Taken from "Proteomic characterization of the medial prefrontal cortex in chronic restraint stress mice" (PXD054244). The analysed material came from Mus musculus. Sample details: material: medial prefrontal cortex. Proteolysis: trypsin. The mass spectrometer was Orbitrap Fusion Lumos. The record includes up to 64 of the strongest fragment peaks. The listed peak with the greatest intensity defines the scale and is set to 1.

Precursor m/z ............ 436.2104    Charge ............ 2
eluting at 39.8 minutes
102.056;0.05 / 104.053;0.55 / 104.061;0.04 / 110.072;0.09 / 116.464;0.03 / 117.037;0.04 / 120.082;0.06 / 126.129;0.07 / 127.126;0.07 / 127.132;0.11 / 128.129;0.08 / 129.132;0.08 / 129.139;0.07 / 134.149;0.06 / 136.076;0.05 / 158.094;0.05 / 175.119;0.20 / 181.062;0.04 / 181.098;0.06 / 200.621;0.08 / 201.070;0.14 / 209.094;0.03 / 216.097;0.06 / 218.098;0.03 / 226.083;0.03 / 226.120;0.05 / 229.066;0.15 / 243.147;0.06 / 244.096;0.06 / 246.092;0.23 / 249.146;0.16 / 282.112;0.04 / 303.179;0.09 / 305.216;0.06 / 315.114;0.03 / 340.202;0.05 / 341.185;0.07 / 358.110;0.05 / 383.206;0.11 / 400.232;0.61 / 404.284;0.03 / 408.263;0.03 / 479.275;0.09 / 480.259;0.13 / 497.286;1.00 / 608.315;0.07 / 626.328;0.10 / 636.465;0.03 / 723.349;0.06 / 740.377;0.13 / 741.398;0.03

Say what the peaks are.
y5 at 497.286 | y4 at 400.232 | Imm-M at 104.053 | b2 at 246.092 | y1 at 175.119 | y5++ at 249.146 | b2-NH3 at 229.066 | y7 at 740.377 | y5-NH3 at 480.259 | y4-NH3 at 383.206 | y6 at 626.328 | y3 at 303.179 | y4++ at 200.621 | y6-H2O at 608.315 | y7-NH3 at 723.349 | internal NE at 244.096 | internal NE-CO at 216.097 | internal PGA at 226.120 | Imm-E at 102.056 | y1-NH3 at 158.094 | b3-NH3 at 358.110 | internal NE-H2O at 226.083 | a2 at 218.098

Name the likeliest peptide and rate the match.
* MNEPPGAR, probability 0.99

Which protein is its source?
ATP synthase F(1) complex catalytic subunit beta, mitochondrial (Atp5f1b, P56480), residues 272 to 279.